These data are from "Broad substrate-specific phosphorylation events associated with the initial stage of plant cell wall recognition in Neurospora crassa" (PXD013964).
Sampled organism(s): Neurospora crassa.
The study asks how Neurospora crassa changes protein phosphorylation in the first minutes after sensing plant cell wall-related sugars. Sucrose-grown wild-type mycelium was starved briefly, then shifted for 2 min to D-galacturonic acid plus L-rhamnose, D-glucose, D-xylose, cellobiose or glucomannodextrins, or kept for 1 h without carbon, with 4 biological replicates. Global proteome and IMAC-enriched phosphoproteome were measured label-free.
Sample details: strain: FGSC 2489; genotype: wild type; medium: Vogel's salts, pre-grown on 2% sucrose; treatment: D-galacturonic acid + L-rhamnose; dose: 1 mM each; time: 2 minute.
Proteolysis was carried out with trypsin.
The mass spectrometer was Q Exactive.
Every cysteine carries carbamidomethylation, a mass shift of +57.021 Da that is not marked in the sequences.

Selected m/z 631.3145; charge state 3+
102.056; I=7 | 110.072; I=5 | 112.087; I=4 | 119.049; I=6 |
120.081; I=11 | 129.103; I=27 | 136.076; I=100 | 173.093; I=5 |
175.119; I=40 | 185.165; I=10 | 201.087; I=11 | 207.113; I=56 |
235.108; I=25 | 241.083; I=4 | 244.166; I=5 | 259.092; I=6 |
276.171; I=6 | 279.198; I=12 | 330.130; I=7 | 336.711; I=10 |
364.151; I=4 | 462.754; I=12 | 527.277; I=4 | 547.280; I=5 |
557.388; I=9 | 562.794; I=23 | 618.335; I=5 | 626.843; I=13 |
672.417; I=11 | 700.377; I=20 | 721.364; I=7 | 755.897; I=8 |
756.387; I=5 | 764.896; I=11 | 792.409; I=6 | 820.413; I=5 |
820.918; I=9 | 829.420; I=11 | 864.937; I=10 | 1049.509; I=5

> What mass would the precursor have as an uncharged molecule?
The neutral mass is 1890.922 Da, from (m/z − 1.00728) × 3.

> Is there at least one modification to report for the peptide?
The answer is no.

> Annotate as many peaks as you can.
ion	m/z
y1	175.119
y4	557.388
y4^2	279.198
y5	672.417
y5^2	336.711
y7^2	462.754
y8^2	527.277
y9^2	562.794
y10^2	626.843
y11^2	700.377
y12^2	764.896
y13^2	829.420
y14^2	864.937
b2	235.108
b3	364.151
y10-NH3^2	618.335
y12-H2O^2	755.897
y12-NH3^2	756.387
y13-H2O^2	820.413
a2	207.113
int(AE-CO)	173.093
int(AE)	201.087
int(EE-H2O)	241.083
int(EE)	259.092
int(FK)	276.171
int(AEE)	330.130
imm E	102.056
imm H	110.072
imm R-NH3	112.087
imm F	120.081
imm Y	136.076
y13-H2O^2 M+1	820.918

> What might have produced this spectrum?
YAEEFKAEHDDLIRR (0.99)